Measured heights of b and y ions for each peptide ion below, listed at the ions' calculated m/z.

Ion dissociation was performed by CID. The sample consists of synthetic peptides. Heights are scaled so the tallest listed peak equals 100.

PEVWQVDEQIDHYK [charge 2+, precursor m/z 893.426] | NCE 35
1047.4741 ... 100 "y8"
780.3781 ... 83 "y12 2+"
1146.5426 ... 74 "y9"
739.3774 ... 61 "b6"
854.4043 ... 54 "b7"
932.4472 ... 54 "y7"
1460.6804 ... 48 "y11"
1274.6012 ... 46 "y10"
447.2350 ... 33 "y3"
640.3090 ... 31 "b5"
675.3461 ... 30 "y5"
326.1711 ... 28 "b3"
730.8439 ... 26 "y11 2+"
1339.6165 ... 26 "b11"
562.2620 ... 22 "y4"
820.3730 ... 22 "b13 2+"
1224.5895 ... 22 "b10"
803.4046 ... 19 "y6"
512.2504 ... 15 "b4"
844.8994 ... 13 "y13 2+"
1111.5055 ... 13 "b9"
1476.6754 ... 13 "b12"
983.4469 ... 7 "b8"
310.1761 ... 6 "y2"
637.8042 ... 6 "y10 2+"
1639.7388 ... 6 "b13"
1559.7489 ... 4 "y12"
524.2407 ... 2 "y8 2+"

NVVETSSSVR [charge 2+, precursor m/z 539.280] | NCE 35
864.4421 ... 100 "y8"
765.3737 ... 47 "y7"
214.1186 ... 29 "b2"
313.1870 ... 24 "b3"
636.3311 ... 20 "y6"
442.2296 ... 11 "b4"
448.2514 ... 9 "y4"
432.7247 ... 6 "y8 2+"
361.2194 ... 5 "y3"
903.4418 ... 4 "b9"
175.1190 ... 3 "y1"
274.1874 ... 3 "y2"
535.2834 ... 3 "y5"
630.3093 ... 3 "b6"
268.1454 ... 2 "y5 2+"
482.2589 ... 2 "y9 2+"
717.3414 ... 2 "b7"
804.3734 ... 1 "b8"

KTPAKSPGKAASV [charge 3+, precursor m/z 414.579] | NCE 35
557.3168 ... 100 "y12 2+"
506.7929 ... 95 "y11 2+"
315.1845 ... 78 "y7 2+"
358.7005 ... 64 "y8 2+"
526.3348 ... 47 "b5"
629.3617 ... 28 "y7"
327.2027 ... 25 "b3"
562.8248 ... 25 "b12 2+"
716.3937 ... 10 "y8"
519.3087 ... 9 "b11 2+"
532.3090 ... 9 "y6"
230.1499 ... 6 "b2"
307.1870 ... 6 "b6 2+"
398.2398 ... 6 "b4"
613.3668 ... 5 "b6"
205.1183 ... 4 "y2"
263.6710 ... 4 "b5 2+"
384.2242 ... 4 "b8 2+"
422.7480 ... 2 "y9 2+"
448.2716 ... 2 "b9 2+"
458.2665 ... 2 "y10 2+"
483.7902 ... 2 "b10 2+"
895.5359 ... 1 "b9"

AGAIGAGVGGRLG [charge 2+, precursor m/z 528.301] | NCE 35
743.4158 ... 100 "y9"
459.2674 ... 90 "y5"
615.3573 ... 67 "y7"
490.7854 ... 42 "b12 2+"
434.2434 ... 34 "b11 2+"
597.3355 ... 32 "b8"
441.2456 ... 27 "b6"
686.3944 ... 22 "y8"
402.2459 ... 21 "y4"
313.1870 ... 18 "b4"
558.3358 ... 18 "y6"
867.4796 ... 18 "b11"
464.2722 ... 11 "y11 2+"
498.2671 ... 11 "b7"
428.7536 ... 10 "y10 2+"
654.3569 ... 9 "b9"
370.2085 ... 8 "b5"
492.7829 ... 7 "y12 2+"
200.1030 ... 6 "b3"
345.2245 ... 5 "y3"
189.1234 ... 4 "y2"
856.4999 ... 4 "y10"
711.3784 ... 3 "b10"
372.2116 ... 2 "y9 2+"

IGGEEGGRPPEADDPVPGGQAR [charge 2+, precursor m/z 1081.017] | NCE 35
781.4315 ... 100 "y8"
1380.6027 ... 69 "b14"
1265.5757 ... 20 "b13"
896.4584 ... 15 "y9"
838.4109 ... 7 "y17 2+"
756.3635 ... 6 "b8"
1405.6707 ... 5 "y14"
585.3104 ... 3 "y6"
902.9323 ... 3 "y18 2+"
1576.7238 ... 3 "b16"
995.9643 ... 2 "y20 2+"
1024.4750 ... 1 "y21 2+"
1308.6179 ... 1 "y13"

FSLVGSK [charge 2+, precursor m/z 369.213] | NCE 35
503.3188 ... 100 "y5"
590.3508 ... 39 "y6"
235.1077 ... 38 "b2"
390.2347 ... 29 "y4"
291.1663 ... 25 "y3"
504.2816 ... 24 "b5"
591.3137 ... 12 "b6"
447.2602 ... 6 "b4"
348.1918 ... 4 "b3"
234.1448 ... 2 "y2"
147.1128 ... 1 "y1"
252.1630 ... 1 "y5 2+"

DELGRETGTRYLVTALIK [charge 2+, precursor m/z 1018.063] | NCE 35
960.5493 ... 100 "y17 2+"
896.0280 ... 57 "y16 2+"
945.0100 ... 31 "b17 2+"
1490.7598 ... 25 "b13"
831.9259 ... 22 "b15 2+"
959.4429 ... 19 "b9"
888.4680 ... 18 "b16 2+"
1335.7994 ... 6 "y12"
700.3260 ... 5 "b6"
745.8835 ... 5 "b13 2+"
839.4860 ... 5 "y15 2+"
545.3657 ... 4 "y5"
757.5182 ... 4 "y7"
920.5815 ... 4 "y8"
558.2756 ... 3 "b10 2+"
571.2834 ... 3 "b5"
796.4073 ... 3 "b14 2+"
801.3737 ... 3 "b7"
810.9752 ... 3 "y14 2+"
1234.7518 ... 3 "y11"
1464.8420 ... 3 "y13"
1791.0487 ... 3 "y16"
373.2809 ... 2 "y3"
696.3493 ... 2 "b12 2+"
732.9247 ... 2 "y13 2+"
858.3952 ... 2 "b8"
1076.6826 ... 2 "y9"
1115.5439 ... 2 "b10"
1177.7303 ... 2 "y10"
1278.6073 ... 2 "b11"
1677.9646 ... 2 "y15"
358.1609 ... 1 "b3"
480.2251 ... 1 "b9 2+"
589.3688 ... 1 "y10 2+"
639.8073 ... 1 "b11 2+"
644.4341 ... 1 "y6"
668.4034 ... 1 "y12 2+"

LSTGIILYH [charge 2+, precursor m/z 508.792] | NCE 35
545.3082 ... 100 "y4"
816.4614 ... 79 "y7"
432.2242 ... 42 "y3"
715.4138 ... 42 "y6"
408.7343 ... 37 "y7 2+"
472.2766 ... 37 "b5"
201.1234 ... 26 "b2"
319.1401 ... 26 "y2"
156.0768 ... 21 "y1"
658.3923 ... 21 "y5"
585.3607 ... 16 "b6"
903.4935 ... 16 "y8"
359.1925 ... 11 "b4"
698.4447 ... 11 "b7"
861.5081 ... 5 "b8"

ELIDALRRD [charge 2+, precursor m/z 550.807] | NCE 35
542.2820 ... 100 "b5"
315.6877 ... 68 "y5 2+"
484.2878 ... 56 "b8 2+"
486.2853 ... 28 "y8 2+"
630.3682 ... 9 "y5"
429.7432 ... 6 "y7 2+"
243.1339 ... 5 "b2"
373.2012 ... 5 "y6 2+"
471.2449 ... 4 "b4"
290.1459 ... 3 "y2"
811.4672 ... 3 "b7"
356.2180 ... 1 "b3"
655.3661 ... 1 "b6"
745.3951 ... 1 "y6"

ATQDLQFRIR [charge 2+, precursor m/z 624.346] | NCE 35
416.7612 ... 100 "y6 2+"
1073.5739 ... 16 "b9"
960.4897 ... 10 "b8"
474.2747 ... 8 "y7 2+"
529.2617 ... 7 "b5"
591.3726 ... 7 "y4"
288.2030 ... 6 "y2"
416.1776 ... 6 "b4"
832.5152 ... 5 "y6"
538.3040 ... 4 "y8 2+"
719.4311 ... 4 "y5"
444.3041 ... 3 "y3"
588.8278 ... 3 "y9 2+"
360.2192 ... 2 "y5 2+"
947.5421 ... 2 "y7"
804.3887 ... 1 "b7"